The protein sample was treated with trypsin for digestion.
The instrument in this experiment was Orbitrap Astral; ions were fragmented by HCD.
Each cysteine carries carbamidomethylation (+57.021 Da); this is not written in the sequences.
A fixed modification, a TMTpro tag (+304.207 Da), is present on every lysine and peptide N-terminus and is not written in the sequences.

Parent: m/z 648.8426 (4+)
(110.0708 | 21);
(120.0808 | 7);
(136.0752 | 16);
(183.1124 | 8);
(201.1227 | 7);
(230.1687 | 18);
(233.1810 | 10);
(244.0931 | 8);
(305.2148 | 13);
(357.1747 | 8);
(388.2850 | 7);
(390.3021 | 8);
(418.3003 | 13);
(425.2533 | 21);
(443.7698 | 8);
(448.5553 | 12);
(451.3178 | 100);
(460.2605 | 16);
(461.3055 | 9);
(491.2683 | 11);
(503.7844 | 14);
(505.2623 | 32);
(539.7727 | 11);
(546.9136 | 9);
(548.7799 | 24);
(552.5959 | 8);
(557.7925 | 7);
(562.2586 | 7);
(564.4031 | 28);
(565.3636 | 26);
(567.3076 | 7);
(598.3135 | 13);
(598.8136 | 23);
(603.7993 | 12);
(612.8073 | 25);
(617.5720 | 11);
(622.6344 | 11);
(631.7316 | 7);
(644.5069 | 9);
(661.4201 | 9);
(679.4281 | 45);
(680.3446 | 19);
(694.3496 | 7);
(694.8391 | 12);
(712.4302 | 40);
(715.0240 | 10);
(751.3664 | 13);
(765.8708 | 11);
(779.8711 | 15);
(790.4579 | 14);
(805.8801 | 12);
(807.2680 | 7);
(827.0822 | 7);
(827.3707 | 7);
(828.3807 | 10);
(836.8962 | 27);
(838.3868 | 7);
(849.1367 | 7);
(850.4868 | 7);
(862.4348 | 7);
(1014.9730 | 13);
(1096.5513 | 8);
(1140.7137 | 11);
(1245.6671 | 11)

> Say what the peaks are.
110.0708 = H immonium; 120.0808 = F immonium; 136.0752 = Y immonium; 244.0931 = int QD; 305.2148 = tag ion; 357.1747 = int LQD; 390.3021 = a(1)+; 418.3003 = b(1)+; 425.2533 = b(4)++; 451.3178 = y(1)+; 505.2623 = b(5)++; 539.7727 = b(6)-H2O++; 548.7799 = b(6)++; 564.4031 = y(2)+; 565.3636 = b(2)+; 603.7993 = b(7)-H2O++; 612.8073 = b(7)++; 661.4201 = y(3)-H2O+; 679.4281 = y(3)+; 694.3496 = b(8)++; 712.4302 = b(3)+; 751.3664 = b(9)++; 779.8711 = b(10)++; 790.4579 = y(4)-NH3+; 828.3807 = b(11)-NH3++; 836.8962 = b(11)++; 1014.9730 = b(14)++; 1096.5513 = b(6)+

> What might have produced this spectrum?
LFFHCSQYNGNLQDLK
Est. probability: 0.99
Next best: none

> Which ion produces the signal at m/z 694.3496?
The signal at m/z 694.3496 is annotated b(8)++: the first 8 residues (LFFHCSQY), charge 2+.

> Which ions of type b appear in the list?
b1, b2, b3, b4, b5, b6, b7, b8, b9, b10, b11 and b14.